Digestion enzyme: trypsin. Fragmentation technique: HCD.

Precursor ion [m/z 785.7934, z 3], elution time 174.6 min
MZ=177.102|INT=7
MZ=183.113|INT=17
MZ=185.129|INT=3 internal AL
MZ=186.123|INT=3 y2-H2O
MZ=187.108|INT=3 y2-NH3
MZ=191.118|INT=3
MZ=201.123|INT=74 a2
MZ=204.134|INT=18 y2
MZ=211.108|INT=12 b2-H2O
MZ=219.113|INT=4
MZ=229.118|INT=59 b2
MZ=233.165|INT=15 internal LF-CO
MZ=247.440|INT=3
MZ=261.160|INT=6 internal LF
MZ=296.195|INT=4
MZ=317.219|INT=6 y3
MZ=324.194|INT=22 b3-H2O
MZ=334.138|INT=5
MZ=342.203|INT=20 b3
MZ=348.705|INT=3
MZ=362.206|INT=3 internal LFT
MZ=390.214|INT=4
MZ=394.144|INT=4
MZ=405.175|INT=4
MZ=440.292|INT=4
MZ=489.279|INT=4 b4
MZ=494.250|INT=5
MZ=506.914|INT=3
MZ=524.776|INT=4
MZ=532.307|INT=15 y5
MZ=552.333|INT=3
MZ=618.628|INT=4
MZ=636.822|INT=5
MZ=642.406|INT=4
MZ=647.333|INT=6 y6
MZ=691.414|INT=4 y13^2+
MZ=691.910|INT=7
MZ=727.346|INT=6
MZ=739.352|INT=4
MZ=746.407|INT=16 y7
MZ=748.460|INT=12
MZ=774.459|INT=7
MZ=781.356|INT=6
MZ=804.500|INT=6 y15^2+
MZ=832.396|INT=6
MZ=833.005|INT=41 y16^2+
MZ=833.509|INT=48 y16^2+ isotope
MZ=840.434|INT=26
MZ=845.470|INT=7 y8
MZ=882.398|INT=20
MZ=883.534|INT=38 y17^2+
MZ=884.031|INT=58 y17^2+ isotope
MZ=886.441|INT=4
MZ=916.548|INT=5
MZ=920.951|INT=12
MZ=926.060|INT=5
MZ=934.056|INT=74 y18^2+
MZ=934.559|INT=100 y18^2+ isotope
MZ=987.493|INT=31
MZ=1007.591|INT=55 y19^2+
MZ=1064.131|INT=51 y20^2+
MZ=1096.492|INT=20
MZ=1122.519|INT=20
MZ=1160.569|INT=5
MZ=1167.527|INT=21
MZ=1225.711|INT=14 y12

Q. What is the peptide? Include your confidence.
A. EVLFTTGLIRPVALVVDNTLGK (prob. 99%)

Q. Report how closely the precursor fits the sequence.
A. Against the calculated m/z of 785.7931, the error is +0.4 ppm.

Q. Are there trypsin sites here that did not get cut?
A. Zero.

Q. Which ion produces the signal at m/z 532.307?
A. Peak at m/z 532.307, assigned y5: the last 5 residues (NTLGK), charge 1+.